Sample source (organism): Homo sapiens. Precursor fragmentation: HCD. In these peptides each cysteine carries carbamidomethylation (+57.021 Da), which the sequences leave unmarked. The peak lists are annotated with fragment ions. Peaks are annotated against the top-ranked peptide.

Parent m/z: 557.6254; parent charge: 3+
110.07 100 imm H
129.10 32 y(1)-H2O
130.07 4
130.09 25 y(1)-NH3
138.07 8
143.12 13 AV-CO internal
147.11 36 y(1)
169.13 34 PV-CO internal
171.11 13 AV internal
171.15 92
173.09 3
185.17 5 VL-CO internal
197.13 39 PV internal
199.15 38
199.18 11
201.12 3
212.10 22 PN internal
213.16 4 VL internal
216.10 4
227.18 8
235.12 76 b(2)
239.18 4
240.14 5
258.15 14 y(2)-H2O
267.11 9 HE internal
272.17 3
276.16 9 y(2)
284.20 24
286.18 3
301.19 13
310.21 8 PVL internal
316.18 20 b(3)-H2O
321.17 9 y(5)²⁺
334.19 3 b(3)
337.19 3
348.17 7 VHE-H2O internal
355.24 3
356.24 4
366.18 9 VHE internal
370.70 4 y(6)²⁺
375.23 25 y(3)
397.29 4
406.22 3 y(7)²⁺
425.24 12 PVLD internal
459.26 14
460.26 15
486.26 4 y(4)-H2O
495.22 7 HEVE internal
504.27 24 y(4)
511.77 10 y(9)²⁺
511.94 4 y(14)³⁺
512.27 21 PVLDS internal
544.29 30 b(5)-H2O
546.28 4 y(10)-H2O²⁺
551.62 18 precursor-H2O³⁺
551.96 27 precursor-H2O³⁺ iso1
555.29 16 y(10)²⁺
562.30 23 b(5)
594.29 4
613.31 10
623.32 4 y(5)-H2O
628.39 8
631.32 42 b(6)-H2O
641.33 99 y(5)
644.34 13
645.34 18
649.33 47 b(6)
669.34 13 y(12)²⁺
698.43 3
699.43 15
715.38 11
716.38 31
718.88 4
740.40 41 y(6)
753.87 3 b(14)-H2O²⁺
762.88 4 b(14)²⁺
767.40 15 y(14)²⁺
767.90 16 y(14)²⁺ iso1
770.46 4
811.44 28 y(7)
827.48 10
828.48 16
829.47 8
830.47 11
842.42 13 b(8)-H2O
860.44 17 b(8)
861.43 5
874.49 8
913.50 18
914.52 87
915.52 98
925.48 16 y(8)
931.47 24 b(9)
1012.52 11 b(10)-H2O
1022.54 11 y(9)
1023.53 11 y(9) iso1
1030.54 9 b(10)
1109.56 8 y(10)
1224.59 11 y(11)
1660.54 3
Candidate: HPVLDSPNAVHEVEK
Posterior probability: 0.99
PTMs: none; Molecular formula: C73H115N21O24; Calculated mass: 1669.8424 Da; Mass error: +7.2 ppm; Matched intensity: 64%; Bonds covered: 14 of 14; Neutral mass: 1669.854 Da; Residues the ladder does not order: none